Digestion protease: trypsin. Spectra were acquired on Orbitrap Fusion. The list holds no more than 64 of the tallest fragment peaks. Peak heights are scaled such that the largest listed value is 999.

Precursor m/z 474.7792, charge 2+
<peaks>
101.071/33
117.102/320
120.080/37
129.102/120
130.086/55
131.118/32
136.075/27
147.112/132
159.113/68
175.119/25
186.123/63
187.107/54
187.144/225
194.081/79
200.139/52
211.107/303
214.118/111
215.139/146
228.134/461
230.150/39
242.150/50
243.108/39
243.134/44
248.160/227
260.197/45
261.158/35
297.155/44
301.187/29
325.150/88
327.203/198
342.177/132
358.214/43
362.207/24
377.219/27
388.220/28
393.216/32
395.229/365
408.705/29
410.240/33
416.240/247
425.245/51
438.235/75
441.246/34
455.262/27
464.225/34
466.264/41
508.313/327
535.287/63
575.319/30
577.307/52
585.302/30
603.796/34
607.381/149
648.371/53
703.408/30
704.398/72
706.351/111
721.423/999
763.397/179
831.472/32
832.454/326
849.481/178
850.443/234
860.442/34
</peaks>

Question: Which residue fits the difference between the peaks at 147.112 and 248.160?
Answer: The step is 101.048; threonine (T) has residue mass 101.048 and matches it.

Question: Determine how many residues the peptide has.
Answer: Number of residues: 8.

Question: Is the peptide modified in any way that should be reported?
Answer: No.

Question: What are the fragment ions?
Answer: 147.112 y1 +K, 248.160 y2 +T, 395.229 y3 +F, 508.313 y4 +L, 607.381 y5 +V, 721.423 y6 +N, 849.481 y7 +Q, 425.245 y7++, 228.134 b2 +VQ, 342.177 b3 +N, 441.246 b4 +V, 129.102 y1-H2O, 130.086 y1-NH3, 230.150 y2-H2O, 377.219 y3-H2O, 703.408 y6-H2O, 704.398 y6-NH3, 831.472 y7-H2O, 832.454 y7-NH3, 416.240 y7-H2O++, 211.107 b2-NH3, 325.150 b3-NH3, 200.139 a2, 466.264 precursor-NH3++, 186.123 int NV-CO, 214.118 int NV, 243.108 int QN, 261.158 int LF, 327.203 int NVL, 362.207 int LFT, 455.262 int QNVL, 101.071 imm Q, 120.080 imm F

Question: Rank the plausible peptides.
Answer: {"VQNVLFTK": "99%"}
Likely co-fragmented peptide: VSDIFSGPK, charge 2, m/z 475.25; its peaks: 187.107 b2, 301.187 y3, 388.220 y4, 535.287 y5, 648.371 y6, 763.397 y7